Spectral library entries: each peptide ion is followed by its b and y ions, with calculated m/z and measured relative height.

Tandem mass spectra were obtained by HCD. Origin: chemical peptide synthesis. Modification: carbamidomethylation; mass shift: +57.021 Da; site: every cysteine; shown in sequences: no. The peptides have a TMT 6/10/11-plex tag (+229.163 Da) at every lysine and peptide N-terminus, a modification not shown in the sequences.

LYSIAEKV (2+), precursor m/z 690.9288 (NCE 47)
343.254 100 b1
475.344 37 y2
506.318 62 b2
593.350 85 b3
604.387 17 y3
675.424 22 y4
706.434 21 b4
777.471 24 b5
788.508 6 y5
875.540 7 y6
906.513 6 b6
1038.603 4 y7

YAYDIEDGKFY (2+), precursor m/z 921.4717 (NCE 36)
393.234 39 b1
464.271 37 b2
627.334 16 b3
686.407 11 y3
742.361 100 b4
743.429 71 y4
757.401 14 b9 2+
830.935 6 b10 2+
855.445 18 b5
858.456 22 y5
984.488 15 b6
987.498 17 y6
1099.515 45 b7
1156.536 6 b8
1378.673 13 y9
1449.710 14 y10

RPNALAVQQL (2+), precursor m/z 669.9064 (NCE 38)
132.102 12 y1
260.160 17 y2
386.271 22 b1
388.219 4 y3
391.248 30 b5 2+
426.766 93 b6 2+
476.301 59 b7 2+
540.330 100 b8 2+
597.367 4 b3
604.359 33 b9 2+
668.404 7 b4
781.488 15 b5
852.525 50 b6
951.594 41 b7
1079.652 26 b8

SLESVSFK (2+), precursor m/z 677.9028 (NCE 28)
317.202 67 b1
376.276 67 y1
430.286 58 b2
523.344 42 y2
559.329 100 b3
610.376 100 y3
646.361 58 b4
709.445 33 y4
745.429 50 b5
796.477 75 y5
832.461 25 b6
925.519 33 y6
979.530 8 b7
1038.603 25 y7

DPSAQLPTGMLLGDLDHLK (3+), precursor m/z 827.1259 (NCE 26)
313.713 18 y3 2+
345.197 24 b1
371.226 7 y4 2+
376.276 33 y1
427.768 9 y5 2+
485.282 5 y6 2+
489.360 27 y2
513.793 16 y7 2+
529.282 5 b3
570.335 15 y8 2+
600.319 15 b4
626.419 36 y3
626.877 9 y9 2+
692.397 2 y10 2+
720.908 5 y11 2+
728.378 58 b5
741.446 22 y4
819.958 20 y13 2+
841.462 100 b6
854.530 15 y5
876.500 4 y14 2+
969.557 9 y6
996.009 5 b17 2+
1026.578 56 y7
1039.562 5 b8
1052.551 4 b18 2+
1068.090 7 y18 2+
1096.584 15 b9
1139.662 31 y8
1227.624 18 b10
1252.746 11 y9
1340.708 9 b11
1383.787 2 y10
1440.808 4 y11
1453.792 4 b12
1541.856 4 y12
1625.841 4 b14
1638.909 13 y13
1853.952 4 b16

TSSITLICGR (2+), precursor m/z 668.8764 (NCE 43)
175.119 100 y1
232.140 11 y2
331.218 14 b1
392.171 10 y3
418.250 8 b2
505.282 26 b3
618.366 22 b4
719.414 36 b5
832.498 14 b6
919.503 5 y8
945.582 2 b7
1006.535 6 y9

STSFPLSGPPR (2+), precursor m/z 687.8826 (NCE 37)
175.119 37 y1
272.172 7 y2
317.202 30 b1
369.224 19 y3
418.250 19 b2
426.246 19 y4
505.282 37 b3
513.278 11 y5
626.362 4 y6
652.350 100 b4
723.415 52 y7
749.403 11 b5
862.487 22 b6
870.483 19 y8
949.519 22 b7
957.515 26 y9
1006.541 44 b8
1058.563 33 y10

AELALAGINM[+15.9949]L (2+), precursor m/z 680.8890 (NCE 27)
279.137 58 y2
301.207 3 b1
393.180 100 y3
430.250 5 b2
506.264 5 y4
543.334 9 b3
563.286 15 y5
614.371 33 b4
634.323 13 y6
727.455 53 b5
747.407 3 y7
798.492 63 b6
855.514 58 b7
968.598 57 b8
1082.641 22 b9

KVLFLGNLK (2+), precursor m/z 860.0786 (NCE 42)
376.276 80 y1
473.828 7 b4 2+
489.360 32 y2
530.370 8 b5 2+
558.881 8 b6 2+
587.428 100 b1
603.403 14 y3
660.424 37 y4
686.497 53 b2
773.508 19 y5
799.581 55 b3
920.577 10 y6
946.649 36 b4
1033.661 16 y7
1059.733 19 b5
1116.755 10 b6
1132.729 13 y8
1230.797 19 b7
1343.881 6 b8

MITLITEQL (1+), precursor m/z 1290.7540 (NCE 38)
260.160 1 y2
361.211 68 b1
474.295 51 b2
575.342 100 b3
688.427 63 b4
801.511 24 b5
902.558 8 b6
1031.601 3 b7